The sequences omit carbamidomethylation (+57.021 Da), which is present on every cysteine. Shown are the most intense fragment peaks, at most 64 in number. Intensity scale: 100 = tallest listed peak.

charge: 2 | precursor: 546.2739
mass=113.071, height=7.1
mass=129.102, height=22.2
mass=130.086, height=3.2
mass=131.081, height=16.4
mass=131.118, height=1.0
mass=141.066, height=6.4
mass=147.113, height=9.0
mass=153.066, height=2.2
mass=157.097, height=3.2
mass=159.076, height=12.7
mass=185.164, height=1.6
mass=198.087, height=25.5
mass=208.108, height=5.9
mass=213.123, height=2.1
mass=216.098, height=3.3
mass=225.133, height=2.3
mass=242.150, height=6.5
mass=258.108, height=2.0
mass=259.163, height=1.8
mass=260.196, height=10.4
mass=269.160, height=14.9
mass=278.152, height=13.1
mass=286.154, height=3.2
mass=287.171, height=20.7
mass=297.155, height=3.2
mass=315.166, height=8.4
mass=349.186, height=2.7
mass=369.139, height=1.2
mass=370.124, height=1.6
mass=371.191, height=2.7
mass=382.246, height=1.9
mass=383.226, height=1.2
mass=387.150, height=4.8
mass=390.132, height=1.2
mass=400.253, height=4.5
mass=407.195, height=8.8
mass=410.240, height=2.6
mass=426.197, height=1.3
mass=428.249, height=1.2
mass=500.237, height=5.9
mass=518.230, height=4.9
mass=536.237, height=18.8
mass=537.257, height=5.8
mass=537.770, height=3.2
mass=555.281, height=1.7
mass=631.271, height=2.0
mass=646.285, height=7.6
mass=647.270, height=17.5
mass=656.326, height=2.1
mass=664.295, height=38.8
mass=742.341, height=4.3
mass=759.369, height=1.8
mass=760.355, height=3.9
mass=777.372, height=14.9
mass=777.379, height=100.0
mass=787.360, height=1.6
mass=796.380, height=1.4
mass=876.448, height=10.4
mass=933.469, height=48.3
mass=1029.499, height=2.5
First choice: GTGVLQEEMK (99%)
Modified residues: none | Explained intensity: 82% | Cleavages seen: 8 of 9 | Residues the ladder does not order: G1-T2
Peak assignments:
- y6, 777.379
- y8, 933.469
- y5, 664.295
- b3-18, 198.087
- y1-18, 129.102
- a4, 287.171
- y4, 536.237
- y5-17, 647.270
- a2, 131.081
- y2, 278.152
- b2, 159.076
- y7, 876.448
- y1, 147.113
- y3, 407.195
- b4, 315.166
- y5-18, 646.285
- internal LQ, 242.150
- b2-18, 141.066
- internal LQEE, 500.237
- y4-18, 518.230
- internal QEE, 387.150
- a5, 400.253
- y6-17, 760.355
- b3, 216.098
- b4-18, 297.155
- y1-17, 130.086
- internal GV, 157.097
- internal LQE, 371.191
- b5-18, 410.240
- internal QE, 258.108
- y6-18, 759.369
- b8-18, 796.380
- internal QEE-18, 369.139
- internal EEM, 390.132
- b5, 428.249

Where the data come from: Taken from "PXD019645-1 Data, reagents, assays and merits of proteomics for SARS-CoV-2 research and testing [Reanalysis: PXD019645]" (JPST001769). Digest: trypsin. The measurements were made on Orbitrap Fusion Lumos.